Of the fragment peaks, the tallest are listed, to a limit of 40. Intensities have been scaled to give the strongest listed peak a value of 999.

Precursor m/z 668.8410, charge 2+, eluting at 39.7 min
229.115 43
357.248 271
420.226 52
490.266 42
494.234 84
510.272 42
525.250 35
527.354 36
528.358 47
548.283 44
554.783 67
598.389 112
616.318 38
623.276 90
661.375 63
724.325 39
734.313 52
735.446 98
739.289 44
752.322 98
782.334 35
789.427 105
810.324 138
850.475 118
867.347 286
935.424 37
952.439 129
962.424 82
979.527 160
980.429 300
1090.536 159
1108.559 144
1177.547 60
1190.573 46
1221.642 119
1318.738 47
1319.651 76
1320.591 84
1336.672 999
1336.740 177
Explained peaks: 357.248 y3 +PLK, 527.354 y5 +GI, 598.389 y6 +A, 735.446 y7 +H, 850.475 y8 +D, 979.527 y9 +E, 490.266 y9^2, 1108.559 y10 +E, 554.783 y10^2, 1221.642 y11 +L, 229.115 b2 +DL, 739.289 b6, 810.324 b7 +A, 867.347 b8 +G, 980.429 b9 +I, 1190.573 b11 +PL, 1090.536 y10-H2O, 962.424 b9-H2O, 782.334 a7, 952.439 a9, 1336.672 p
Leading candidate: DLEEDHAGIPLK
Est. probability: 0.99
Alternatives: none found
Calculated monoisotopic mass: 1335.6670 Da; Bond coverage: 10 of 11; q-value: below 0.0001; Measured neutral mass: 1335.667 Da

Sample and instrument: Proteolysis was carried out with trypsin. Acquisition instrument: timsTOF Pro.